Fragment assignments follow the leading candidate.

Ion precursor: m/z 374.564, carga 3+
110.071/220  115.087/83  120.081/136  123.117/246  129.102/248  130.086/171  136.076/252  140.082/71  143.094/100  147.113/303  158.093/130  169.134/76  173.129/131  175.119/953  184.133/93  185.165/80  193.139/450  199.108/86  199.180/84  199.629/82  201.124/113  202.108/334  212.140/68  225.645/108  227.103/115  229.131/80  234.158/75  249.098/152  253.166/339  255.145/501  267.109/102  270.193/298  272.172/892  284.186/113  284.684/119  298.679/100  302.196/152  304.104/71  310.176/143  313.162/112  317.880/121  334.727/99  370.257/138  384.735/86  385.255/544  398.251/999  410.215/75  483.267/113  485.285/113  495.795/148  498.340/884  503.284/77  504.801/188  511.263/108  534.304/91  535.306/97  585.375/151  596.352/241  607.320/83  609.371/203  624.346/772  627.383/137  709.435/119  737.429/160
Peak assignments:
m/z 175.12: y1+
m/z 272.17: y2+
m/z 385.26: y3+
m/z 498.34: y4+
m/z 627.38: y5+
m/z 504.80: y8++
m/z 270.19: b2+
m/z 398.25: b3+
m/z 199.63: b3++
m/z 624.35: b5+
m/z 737.43: b6+
m/z 158.09: y1-NH3+
m/z 255.15: y2-NH3+
m/z 609.37: y5-H2O+
m/z 495.80: y8-H2O++
m/z 253.17: b2-NH3+
m/z 607.32: b5-NH3+
m/z 370.26: a3+
m/z 596.35: a5+
m/z 709.44: a6+
m/z 199.11: internal PE-CO
m/z 227.10: internal PE
m/z 511.26: internal RQPE
Peptide call: IRQPEILPR
Confidence: confident, 99%
Mods: none | Bonds covered: 8 of 8 | Residues whose order the peaks leave open: none

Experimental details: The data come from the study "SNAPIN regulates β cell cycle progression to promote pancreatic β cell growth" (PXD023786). Material from Mus musculus was analysed. Sample conditions: strain: Min6; material: pancreatic beta cell line cells; treatment: anti-Flag pull-down; extract: Flag immunoprecipitation eluate. Protease used: trypsin. Measured on Orbitrap Fusion Lumos (HCD).